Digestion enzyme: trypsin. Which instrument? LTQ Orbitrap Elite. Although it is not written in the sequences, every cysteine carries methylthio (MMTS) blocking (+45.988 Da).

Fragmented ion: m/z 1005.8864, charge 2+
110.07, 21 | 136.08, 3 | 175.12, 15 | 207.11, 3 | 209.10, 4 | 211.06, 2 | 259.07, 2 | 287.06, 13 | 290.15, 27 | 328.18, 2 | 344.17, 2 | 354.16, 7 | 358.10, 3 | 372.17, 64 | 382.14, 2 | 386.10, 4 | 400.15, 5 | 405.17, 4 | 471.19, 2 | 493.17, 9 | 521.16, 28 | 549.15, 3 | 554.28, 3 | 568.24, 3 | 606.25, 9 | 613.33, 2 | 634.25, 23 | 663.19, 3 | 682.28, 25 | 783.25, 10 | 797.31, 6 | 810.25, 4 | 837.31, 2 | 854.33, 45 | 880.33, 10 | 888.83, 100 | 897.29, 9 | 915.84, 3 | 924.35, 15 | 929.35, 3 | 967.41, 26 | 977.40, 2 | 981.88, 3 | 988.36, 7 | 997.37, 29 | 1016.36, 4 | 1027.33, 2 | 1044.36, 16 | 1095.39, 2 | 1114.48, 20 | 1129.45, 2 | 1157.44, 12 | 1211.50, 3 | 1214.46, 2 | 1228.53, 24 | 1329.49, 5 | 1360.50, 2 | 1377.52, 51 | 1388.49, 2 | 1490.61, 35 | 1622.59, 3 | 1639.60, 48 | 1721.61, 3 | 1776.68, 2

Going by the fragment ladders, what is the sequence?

Neutral precursor mass: 2009.758 Da, from m/z 1005.8864 at charge 2+.

For the y series, read from the C-terminus and start from water plus a proton (19.018):
y1 175.12: +156.10 = R
y2 290.15: +115.03 = D
y3 405.17: +115.02 = D
y4 568.24: +163.07 = Y
y5 682.28: +114.04 = N
y6 797.31: +115.03 = D
y7 854.33: +57.02 = G
y8 967.41: +113.08 = L/I
y9 1114.48: +147.07 = F
y10 1228.53: +114.05 = N
y11 1377.52: +148.99 = C(+45.99)
y12 1490.61: +113.09 = L/I
y13 1639.60: +148.99 = C(+45.99)
End of the y ladder to MH+: 371.17 = a gap, not read here

For the b series, read from the N-terminus and start from a proton (1.007):
b(n) 372.17: +371.16 = a gap, not read here
b(n) 521.16: +148.99 = C(+45.99)
b(n) 634.25: +113.09 = L/I
b(n) 783.25: +149.00 = C(+45.99)
b(n) 897.29: +114.04 = N
b(n) 1044.36: +147.07 = F
b(n) 1157.44: +113.08 = L/I
b(n) 1214.46: +57.02 = G
b(n) 1329.49: +115.03 = D
b(n) 1721.61: +392.12 = a gap, not read here
The whole peptide (MH+ - H2O) lies 271.14 above the last b ion, matching a gap that could be D + R

Putting the steps together: [371.16 Da]CLCNFLGDNYDDR. This is not a full sequence. Any L could be I.

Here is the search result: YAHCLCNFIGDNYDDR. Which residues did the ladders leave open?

The gap of 371.16 is YAH, calculated 371.159.
Calculated mass 2009.753 Da; observed 2009.758 Da.

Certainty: very strong
Explained peaks: y14²⁺ at 888.83, b3 at 372.17, y11 at 1377.52, y13 at 1639.60, y7 at 854.33, y12 at 1490.61, parent-NH3²⁺ at 997.37, b4 at 521.16, y2 at 290.15, y8 at 967.41, y5 at 682.28, y10 at 1228.53, b5 at 634.25, Imm-H at 110.07, y9 at 1114.48, b8 at 1044.36, y15²⁺ at 924.35, y1 at 175.12, int. HC at 287.06, b9 at 1157.44, b6 at 783.25, y14-NH3²⁺ at 880.33, a4 at 493.17, y10-NH3²⁺ at 606.25, b7 at 897.29, b3-H2O at 354.16, y6 at 797.31, int. HCL at 400.15, b11 at 1329.49, a8 at 1016.36, int. AH at 209.10, y3 at 405.17, y4 at 568.24, b14 at 1721.61, int. AHC at 358.10, y10-NH3 at 1211.50, y15-NH3²⁺ at 915.84, int. HCLC at 549.15, Imm-Y at 136.08, int. HC-CO at 259.07, y7-NH3 at 837.31, y11-NH3 at 1360.50, int. AHCL at 471.19, a3 at 344.17, b8-NH3 at 1027.33, a9 at 1129.45, b10 at 1214.46